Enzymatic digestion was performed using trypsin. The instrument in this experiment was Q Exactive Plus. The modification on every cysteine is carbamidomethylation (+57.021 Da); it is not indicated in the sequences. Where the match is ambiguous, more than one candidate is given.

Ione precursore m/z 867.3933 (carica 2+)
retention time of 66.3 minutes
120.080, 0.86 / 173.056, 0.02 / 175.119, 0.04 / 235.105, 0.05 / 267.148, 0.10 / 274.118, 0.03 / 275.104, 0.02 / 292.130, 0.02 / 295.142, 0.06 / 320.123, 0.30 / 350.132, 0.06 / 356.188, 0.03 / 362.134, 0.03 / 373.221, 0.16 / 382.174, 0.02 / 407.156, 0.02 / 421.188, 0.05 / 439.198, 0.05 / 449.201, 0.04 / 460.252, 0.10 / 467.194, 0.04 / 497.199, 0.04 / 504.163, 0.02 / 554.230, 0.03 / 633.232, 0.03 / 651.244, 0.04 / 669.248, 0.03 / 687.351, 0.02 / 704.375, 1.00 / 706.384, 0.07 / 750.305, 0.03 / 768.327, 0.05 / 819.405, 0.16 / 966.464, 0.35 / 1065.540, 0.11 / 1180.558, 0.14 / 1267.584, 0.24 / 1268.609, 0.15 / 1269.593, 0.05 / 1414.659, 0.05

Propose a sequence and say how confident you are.
  GDFFSDVFDPFSPTR	99%

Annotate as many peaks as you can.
[(175.119, "y1"), (373.221, "y3"), (460.252, "y4"), (704.375, "y6"), (819.405, "y7"), (966.464, "y8"), (1065.540, "y9"), (1180.558, "y10"), (1267.584, "y11"), (1414.659, "y12"), (173.056, "b2"), (320.123, "b3"), (467.194, "b4"), (554.230, "b5"), (669.248, "b6"), (768.327, "b7"), (356.188, "y3-NH3"), (687.351, "y6-NH3"), (651.244, "b6-H2O"), (750.305, "b7-H2O"), (292.130, "a3"), (439.198, "a4"), (350.132, "int(FSD)"), (382.174, "int(FFS)"), (449.201, "int(FSDV)"), (120.080, "imm F")]